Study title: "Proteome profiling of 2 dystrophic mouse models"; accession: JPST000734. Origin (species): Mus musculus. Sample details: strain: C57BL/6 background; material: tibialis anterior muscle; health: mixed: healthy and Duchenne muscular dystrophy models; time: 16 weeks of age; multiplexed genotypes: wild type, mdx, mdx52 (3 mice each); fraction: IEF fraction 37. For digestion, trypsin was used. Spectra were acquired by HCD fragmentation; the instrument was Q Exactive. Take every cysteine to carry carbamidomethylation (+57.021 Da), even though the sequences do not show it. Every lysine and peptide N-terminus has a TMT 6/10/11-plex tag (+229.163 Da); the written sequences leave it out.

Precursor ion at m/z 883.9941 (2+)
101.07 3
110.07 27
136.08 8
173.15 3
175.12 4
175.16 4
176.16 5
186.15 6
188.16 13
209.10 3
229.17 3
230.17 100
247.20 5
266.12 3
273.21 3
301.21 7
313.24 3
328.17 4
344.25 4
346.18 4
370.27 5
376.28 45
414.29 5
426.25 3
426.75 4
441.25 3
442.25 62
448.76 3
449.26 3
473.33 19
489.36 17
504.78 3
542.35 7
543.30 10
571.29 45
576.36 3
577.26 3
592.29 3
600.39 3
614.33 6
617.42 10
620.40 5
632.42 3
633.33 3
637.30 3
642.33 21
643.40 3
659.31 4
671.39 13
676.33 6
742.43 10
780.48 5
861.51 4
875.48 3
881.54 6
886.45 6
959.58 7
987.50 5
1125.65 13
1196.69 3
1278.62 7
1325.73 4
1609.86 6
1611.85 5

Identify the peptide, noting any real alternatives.
PDEAPFTYQLK - confident

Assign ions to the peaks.
imm. Q: 101.07
imm. Y: 136.08
intact tag: 230.17
internal PFT-H2O: 328.17
internal PFT: 346.18
y1: 376.28
b2: 442.25
y2: 489.36
a3: 543.30
b3: 571.29
y3-NH3: 600.39
a4: 614.33
y3: 617.42
internal PFTYQ: 637.30
b4: 642.33
y4: 780.48
parent-NH3 2+: 875.48
y5: 881.54
b6: 886.45
b7: 987.50
y7: 1125.65
y8: 1196.69
b9: 1278.62
y9: 1325.73

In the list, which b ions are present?
b2, b3, b4, b6, b7 and b9.

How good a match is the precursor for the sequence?
+4.5 ppm, based on a calculated m/z of 883.9901.

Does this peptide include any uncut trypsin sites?
Missed sites: 0.

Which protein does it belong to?
Titin (Ttn, A2ASS6), residues 12890 to 12900.